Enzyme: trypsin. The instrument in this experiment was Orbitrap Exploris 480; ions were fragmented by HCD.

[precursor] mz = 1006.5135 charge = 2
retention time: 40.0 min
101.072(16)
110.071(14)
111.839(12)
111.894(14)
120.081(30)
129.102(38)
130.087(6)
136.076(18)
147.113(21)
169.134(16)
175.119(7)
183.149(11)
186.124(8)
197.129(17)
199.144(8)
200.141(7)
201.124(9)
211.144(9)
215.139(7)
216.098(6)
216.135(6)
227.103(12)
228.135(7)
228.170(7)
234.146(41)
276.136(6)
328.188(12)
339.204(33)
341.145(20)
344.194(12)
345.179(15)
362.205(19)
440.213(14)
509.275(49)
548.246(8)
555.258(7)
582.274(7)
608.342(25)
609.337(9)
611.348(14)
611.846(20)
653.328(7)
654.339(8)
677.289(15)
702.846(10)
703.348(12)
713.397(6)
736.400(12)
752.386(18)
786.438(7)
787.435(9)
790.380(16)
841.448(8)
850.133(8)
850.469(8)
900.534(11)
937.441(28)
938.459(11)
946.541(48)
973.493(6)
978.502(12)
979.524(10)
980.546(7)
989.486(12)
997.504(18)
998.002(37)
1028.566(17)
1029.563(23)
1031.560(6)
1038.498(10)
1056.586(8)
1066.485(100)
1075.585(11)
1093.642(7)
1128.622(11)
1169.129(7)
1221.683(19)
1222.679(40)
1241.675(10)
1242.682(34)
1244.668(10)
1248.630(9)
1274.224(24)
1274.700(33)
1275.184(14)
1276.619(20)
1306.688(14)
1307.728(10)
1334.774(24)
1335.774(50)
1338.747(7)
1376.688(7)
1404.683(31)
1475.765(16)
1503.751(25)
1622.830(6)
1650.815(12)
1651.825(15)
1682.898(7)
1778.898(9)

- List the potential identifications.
  FRDEELFEPLQVFQSK [99%]

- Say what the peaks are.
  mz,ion
147.11,y1
234.15,y2
362.21,y3
509.28,y4
608.34,y5
736.40,y6
946.54,y8
1075.59,y9
548.25,b4
677.29,b5
790.38,b6
937.44,b7
1066.49,b8
582.27,b9^2+
1276.62,b10
1404.68,b11
702.85,b11^2+
1503.75,b12
752.39,b12^2+
1650.82,b13
1778.90,b14
129.10,y1-H2O
130.09,y1-NH3
216.14,y2-H2O
344.19,y3-H2O
345.18,y3-NH3
1038.50,a8
1248.63,a10
1376.69,a11
1475.77,a12
1622.83,a13
997.50,precursor-H2O^2+
998.00,precursor-NH3^2+
183.15,int(PL-CO)
200.14,int(QV-CO)
211.14,int(PL)
216.10,int(QS)
227.10,int(EP)
228.14,int(QV)
276.14,int(FQ)
339.20,int(PLQ)
713.40,int(PLQVFQ)
101.07,Q immonium
120.08,F immonium
703.35,b11^2+ 13C
1651.83,b13 13C

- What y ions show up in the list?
  y1, y2, y3, y4, y5, y6, y8 and y9.

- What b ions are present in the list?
  b4, b5, b6, b7, b8, b9, b10, b11, b12, b13 and b14.

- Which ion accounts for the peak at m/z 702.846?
  That's b11^2+ at m/z 702.846, in other words the first 11 residues (FRDEELFEPLQ), charge 2+.